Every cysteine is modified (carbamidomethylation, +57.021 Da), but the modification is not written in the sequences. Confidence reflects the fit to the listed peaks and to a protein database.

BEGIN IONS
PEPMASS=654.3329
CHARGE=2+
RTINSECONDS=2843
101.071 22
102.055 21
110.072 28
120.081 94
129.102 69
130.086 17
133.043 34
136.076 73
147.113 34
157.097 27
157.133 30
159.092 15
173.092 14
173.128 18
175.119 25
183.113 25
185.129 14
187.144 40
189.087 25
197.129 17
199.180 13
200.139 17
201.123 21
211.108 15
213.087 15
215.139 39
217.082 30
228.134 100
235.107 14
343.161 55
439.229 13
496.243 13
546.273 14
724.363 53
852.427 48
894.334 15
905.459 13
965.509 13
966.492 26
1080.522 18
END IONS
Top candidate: INDLQGEVYTR (high)
Elemental formula: C56H90N16O20
Calculated mass: 1306.6517 Da
Precursor mass error: -0.4 ppm
Matched intensity: 40%
Species: Giardia intestinalis
Precursor neutral mass: 1306.651 Da
Stretches of unproven order: I1-N2, G6-V8, Y9-T10
Assigned peaks:
228.134 → b2
136.076 → immonium Y
343.161 → b3
724.363 → y6
852.427 → y7
175.119 → y1
101.071 → immonium Q
102.055 → immonium E
1080.522 → y9
200.139 → a2
211.108 → b2-NH3
439.229 → y3
965.509 → y8

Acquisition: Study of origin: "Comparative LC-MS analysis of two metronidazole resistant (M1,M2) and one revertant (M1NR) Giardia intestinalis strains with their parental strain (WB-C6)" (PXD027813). Source organism: Giardia lamblia ATCC 50803. Conditions of this sample: material: trophozoite cells; medium: TYI-S-33; strain: WB-C6; genotype: parental, metronidazole sensitive. The digesting enzyme was trypsin. Run on Q Exactive Plus, fragmented with HCD.